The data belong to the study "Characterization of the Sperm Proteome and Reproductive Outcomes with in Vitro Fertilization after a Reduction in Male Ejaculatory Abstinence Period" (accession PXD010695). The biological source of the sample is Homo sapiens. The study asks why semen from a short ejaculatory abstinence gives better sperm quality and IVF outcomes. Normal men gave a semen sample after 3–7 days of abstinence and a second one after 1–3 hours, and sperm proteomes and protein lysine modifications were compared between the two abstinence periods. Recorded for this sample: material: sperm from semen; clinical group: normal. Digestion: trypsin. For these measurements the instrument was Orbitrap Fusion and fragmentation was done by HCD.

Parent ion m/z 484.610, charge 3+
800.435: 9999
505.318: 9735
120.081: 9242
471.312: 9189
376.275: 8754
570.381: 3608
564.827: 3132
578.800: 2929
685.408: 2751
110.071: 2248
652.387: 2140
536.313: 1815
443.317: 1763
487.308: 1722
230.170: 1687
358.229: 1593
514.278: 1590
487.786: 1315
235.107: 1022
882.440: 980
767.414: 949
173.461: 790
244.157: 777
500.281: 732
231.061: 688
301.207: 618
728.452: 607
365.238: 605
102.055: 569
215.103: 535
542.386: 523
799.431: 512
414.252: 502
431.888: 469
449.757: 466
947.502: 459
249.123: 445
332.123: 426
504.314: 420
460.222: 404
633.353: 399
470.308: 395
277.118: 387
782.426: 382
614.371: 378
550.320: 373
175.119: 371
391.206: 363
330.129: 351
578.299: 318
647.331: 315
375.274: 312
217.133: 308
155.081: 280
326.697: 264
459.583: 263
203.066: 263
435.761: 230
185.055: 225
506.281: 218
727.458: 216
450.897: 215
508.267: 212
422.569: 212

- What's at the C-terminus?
  K (lysine).

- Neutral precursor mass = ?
  1450.808 Da, calculated as (m/z − 1.00728) × 3.

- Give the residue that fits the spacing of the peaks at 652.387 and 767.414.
  Gap 115.027: aspartate (D), residue mass 115.027.

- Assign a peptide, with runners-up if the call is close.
  [+229.1629]-AGLVDDFEK[+229.1629] (0.99)

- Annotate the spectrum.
  y1 376.275
y2 505.318
y3 652.387
y3^2 326.697
y4 767.414
y5 882.440
b1 301.207
b2 358.229
b3 471.312
b4 570.381
b5 685.408
b6 800.435
b7 947.502
y2-H2O 487.308
y2-H2O^2 244.157
b6-H2O 782.426
a3 443.317
a4 542.386
int(DD-CO) 203.066
int(VD) 215.103
int(DD) 231.061
int(FE-CO) 249.123
int(FE) 277.118
int(VDD) 330.129
immonium E 102.055
immonium F 120.081
whole tag 230.170